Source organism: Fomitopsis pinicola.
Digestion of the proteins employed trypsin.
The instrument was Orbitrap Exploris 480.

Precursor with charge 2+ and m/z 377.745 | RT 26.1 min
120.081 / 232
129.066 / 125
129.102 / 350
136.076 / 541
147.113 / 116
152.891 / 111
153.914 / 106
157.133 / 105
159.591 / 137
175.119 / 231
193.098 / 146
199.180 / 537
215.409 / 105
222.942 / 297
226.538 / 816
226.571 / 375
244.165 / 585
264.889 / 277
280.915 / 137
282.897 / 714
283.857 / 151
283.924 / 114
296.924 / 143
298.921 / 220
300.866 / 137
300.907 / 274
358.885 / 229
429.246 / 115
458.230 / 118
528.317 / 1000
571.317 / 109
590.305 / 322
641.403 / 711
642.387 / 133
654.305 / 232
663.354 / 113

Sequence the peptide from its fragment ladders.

Precursor m/z 377.745 at 2+ works out to 753.475 Da neutral mass.

Reading the y ions from the C-terminus, with water plus a proton (19.018) as the start:
y1 147.113: +128.095 = K
y2 244.165: +97.052 = P
y4 429.246: +185.081 = a gap consistent with A + N, or G + Q
y5 528.317: +99.071 = V
y6 641.403: +113.086 = L/I
End of the y ladder to MH+: 113.08 = L/I

Sequence with mass gaps: LLV<gap 185.081>PK. Each L may be isoleucine.

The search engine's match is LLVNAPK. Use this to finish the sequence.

Gap 185.081 -> NA (185.080)
Total: 753.475 Da calculated, 753.475 Da from the precursor.

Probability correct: 0.98
Assigned peaks: 129.102: y1-18, 147.113: y1, 199.180: a2, 244.165: y2, 429.246: y4, 528.317: y5, 641.403: y6